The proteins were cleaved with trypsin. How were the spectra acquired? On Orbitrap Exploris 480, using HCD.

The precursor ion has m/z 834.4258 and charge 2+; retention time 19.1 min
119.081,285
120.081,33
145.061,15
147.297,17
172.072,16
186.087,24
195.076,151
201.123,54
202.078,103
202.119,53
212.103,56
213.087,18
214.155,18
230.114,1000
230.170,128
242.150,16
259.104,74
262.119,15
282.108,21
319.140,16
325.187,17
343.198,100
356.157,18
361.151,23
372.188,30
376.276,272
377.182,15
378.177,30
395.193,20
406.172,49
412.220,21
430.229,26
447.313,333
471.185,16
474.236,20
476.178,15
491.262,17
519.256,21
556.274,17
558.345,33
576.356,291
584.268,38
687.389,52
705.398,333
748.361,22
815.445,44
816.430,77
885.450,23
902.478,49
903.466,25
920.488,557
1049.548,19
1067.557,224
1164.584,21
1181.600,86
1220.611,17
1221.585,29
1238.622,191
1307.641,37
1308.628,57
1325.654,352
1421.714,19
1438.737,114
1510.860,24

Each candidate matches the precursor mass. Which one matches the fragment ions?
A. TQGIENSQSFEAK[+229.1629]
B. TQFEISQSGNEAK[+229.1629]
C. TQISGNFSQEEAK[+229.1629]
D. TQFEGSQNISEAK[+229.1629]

It is C, TQISGNFSQEEAK[+229.1629].

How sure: 0.99
Fragment annotation: {"imm F": 120.08, "internal-SG": 145.06, "internal-GN": 172.07, "internal-IS": 201.12, "a2": 202.12, "b2-H2O": 212.10, "b2-NH3": 213.09, "internal-QI-CO": 214.16, "b2": 230.11, "whole tag": 230.17, "internal-QI": 242.15, "internal-SGN": 259.10, "internal-NF": 262.12, "internal-GNF": 319.14, "b3-H2O": 325.19, "b3": 343.20, "internal-ISGN": 372.19, "y1": 376.28, "internal-SGNF": 406.17, "b4-H2O": 412.22, "b4": 430.23, "y2": 447.31, "y3-H2O": 558.35, "y3": 576.36, "b6-NH3": 584.27, "y4-H2O": 687.39, "y4": 705.40, "b7": 748.36, "y5-H2O": 815.45, "y5-NH3": 816.43, "y6-H2O": 902.48, "y6-NH3": 903.47, "y6": 920.49, "y7-H2O": 1049.55, "y7": 1067.56, "y8-NH3": 1164.58, "y8": 1181.60, "y9-H2O": 1220.61, "y9-NH3": 1221.59, "y9": 1238.62, "y10-H2O": 1307.64, "y10-NH3": 1308.63, "y10": 1325.65, "y11-NH3": 1421.71, "y11": 1438.74}